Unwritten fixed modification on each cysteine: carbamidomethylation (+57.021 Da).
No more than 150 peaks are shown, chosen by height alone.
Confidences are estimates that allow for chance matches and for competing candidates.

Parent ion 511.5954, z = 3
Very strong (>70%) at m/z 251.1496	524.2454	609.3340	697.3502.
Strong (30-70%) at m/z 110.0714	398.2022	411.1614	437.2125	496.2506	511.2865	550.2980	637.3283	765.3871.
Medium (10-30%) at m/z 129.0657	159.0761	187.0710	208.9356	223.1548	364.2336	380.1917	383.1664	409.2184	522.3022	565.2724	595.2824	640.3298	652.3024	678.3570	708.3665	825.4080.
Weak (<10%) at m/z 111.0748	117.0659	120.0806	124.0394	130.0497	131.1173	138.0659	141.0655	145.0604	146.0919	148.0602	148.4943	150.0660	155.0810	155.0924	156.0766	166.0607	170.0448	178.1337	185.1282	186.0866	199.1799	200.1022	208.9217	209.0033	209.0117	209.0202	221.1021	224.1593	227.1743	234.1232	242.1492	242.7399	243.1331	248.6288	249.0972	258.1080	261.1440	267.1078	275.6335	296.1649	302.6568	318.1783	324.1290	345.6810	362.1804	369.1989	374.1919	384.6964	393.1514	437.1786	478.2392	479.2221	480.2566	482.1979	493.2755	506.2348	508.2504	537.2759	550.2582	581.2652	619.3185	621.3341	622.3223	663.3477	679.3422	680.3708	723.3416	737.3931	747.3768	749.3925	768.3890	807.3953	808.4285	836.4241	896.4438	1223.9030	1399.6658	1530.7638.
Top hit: SGEHIIAGAGELHLE (very high)
Chemical formula: C66H105N19O23; Calculated mass: 1531.7631 Da; Error: +0.8 ppm; Explained intensity: 76%; Bonds covered: 11 of 14; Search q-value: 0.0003; Protein match: Elongation factor 2 (EEF2, P13639); Species: Homo sapiens
Identified fragments: 110.0714 [Imm-H], 111.0748 [Imm-H M+1], 117.0659 [a2], 129.0657 [int(AG)], 130.0497 [y1-H2O], 145.0604 [b2], 148.0602 [y1], 159.0761 [int(GE-CO)], 185.1282 [int(IA)], 186.0866 [int(GAG)], 187.0710 [int(GE)], 199.1799 [int(II-CO)], 200.1022 [int(AGA)], 223.1548 [int(HI-CO)], 224.1593 [int(HI-CO) M+1], 227.1743 [int(II)], 242.1492 [int(IAG)], 243.1331 [y2-H2O], 249.0972 [int(EH-H2O)], 251.1496 [int(HI)], 258.1080 [int(AGE)], 261.1440 [y2], 267.1078 [int(EH)], 324.1290 [int(GEH)], 345.6810 [b7-H2O^2], 364.2336 [int(HII)], 374.1919 [b8-H2O^2], 380.1917 [y3-H2O], 383.1664 [a4], 384.6964 [y7^2], 393.1514 [b4-H2O], 398.2022 [y3], 411.1614 [b4], 437.2125 [int(GEHI)], 493.2755 [y4-H2O], 496.2506 [a5], 506.2348 [b5-H2O], 524.2454 [b5], 609.3340 [a6], 619.3185 [b6-H2O], 621.3341 [y12-H2O^2], 622.3223 [y5-H2O], 637.3283 [b6], 640.3298 [y5], 679.3422 [y6-H2O], 680.3708 [a7], 697.3502 [y6], 708.3665 [b7], 737.3931 [a8], 747.3768 [b8-H2O], 765.3871 [b8], 768.3890 [y7], 807.3953 [y8-H2O], 808.4285 [a9], 825.4080 [y8], 836.4241 [b9], 896.4438 [y9]

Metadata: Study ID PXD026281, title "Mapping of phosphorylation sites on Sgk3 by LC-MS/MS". Sampled organism(s): Homo sapiens. Experimental condition: strain: HEK 293T cells (expression host); material: purified recombinant Sgk3 protein; extract: GluC digest. Cleavage enzyme: Glu-C. Instrument: Q Exactive. These are deconvoluted peaks, so an ion of higher charge, the precursor included, can appear at its 1+ m/z.